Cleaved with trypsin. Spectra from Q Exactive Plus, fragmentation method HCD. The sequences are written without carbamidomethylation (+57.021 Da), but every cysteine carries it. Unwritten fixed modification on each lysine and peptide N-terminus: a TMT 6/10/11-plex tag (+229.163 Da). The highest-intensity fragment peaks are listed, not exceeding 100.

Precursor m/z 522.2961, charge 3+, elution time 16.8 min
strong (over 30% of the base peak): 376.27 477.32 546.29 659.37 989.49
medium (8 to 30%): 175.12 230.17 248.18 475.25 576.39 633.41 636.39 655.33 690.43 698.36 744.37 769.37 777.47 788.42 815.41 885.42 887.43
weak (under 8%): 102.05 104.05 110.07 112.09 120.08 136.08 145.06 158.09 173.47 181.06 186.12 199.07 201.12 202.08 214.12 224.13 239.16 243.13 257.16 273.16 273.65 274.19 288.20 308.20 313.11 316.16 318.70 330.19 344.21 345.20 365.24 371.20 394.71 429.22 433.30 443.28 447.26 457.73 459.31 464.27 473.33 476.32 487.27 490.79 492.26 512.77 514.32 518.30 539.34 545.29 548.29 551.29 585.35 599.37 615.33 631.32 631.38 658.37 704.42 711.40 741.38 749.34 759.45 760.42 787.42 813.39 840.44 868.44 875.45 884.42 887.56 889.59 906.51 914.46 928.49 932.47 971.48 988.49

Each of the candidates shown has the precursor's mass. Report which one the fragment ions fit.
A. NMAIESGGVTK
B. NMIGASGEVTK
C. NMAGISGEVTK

Best fit: A
How many b and y ions match? 16 for A, 7 for B and 8 for C.

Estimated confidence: 99%
Ion assignments:
m/z 102.05: Imm-E
m/z 104.05: Imm-M
m/z 145.06: int. SG
m/z 201.12: int. VT
m/z 202.08: int. SGG
m/z 214.12: int. GGV
m/z 230.17: tag ion
m/z 239.16: y2 2+
m/z 243.13: int. IE
m/z 308.20: y4-H2O 2+
m/z 344.21: b1
m/z 376.27: y1
m/z 447.26: a2
m/z 459.31: y2-H2O
m/z 475.25: b2
m/z 477.32: y2
m/z 518.30: a3
m/z 546.29: b3
m/z 576.39: y3
m/z 631.38: a4
m/z 633.41: y4
m/z 659.37: b4
m/z 690.43: y5
m/z 759.45: y6-H2O
m/z 760.42: a5
m/z 777.47: y6
m/z 788.42: b5
m/z 875.45: b6
m/z 906.51: y7
m/z 914.46: b7-H2O
m/z 932.47: b7
m/z 971.48: b8-H2O
m/z 989.49: b8